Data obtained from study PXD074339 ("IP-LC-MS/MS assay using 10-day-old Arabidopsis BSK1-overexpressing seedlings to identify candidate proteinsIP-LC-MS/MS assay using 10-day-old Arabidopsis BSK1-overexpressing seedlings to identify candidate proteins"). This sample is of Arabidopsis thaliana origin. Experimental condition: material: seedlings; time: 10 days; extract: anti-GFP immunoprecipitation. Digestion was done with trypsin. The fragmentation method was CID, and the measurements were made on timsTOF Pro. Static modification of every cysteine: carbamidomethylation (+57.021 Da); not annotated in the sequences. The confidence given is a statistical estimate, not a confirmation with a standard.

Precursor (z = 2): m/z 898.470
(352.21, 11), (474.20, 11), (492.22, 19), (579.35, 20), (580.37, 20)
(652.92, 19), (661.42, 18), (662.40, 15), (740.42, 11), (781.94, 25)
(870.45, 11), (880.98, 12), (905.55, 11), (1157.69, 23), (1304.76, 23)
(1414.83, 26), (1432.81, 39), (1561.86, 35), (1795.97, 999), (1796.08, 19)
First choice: SFEQFGPVKDIYLPR 0.60; alternatively another sequence or form 0.40
What each peak is:
474.20  b4-H2O
1304.76  y11
1432.81  y12
1561.86  y13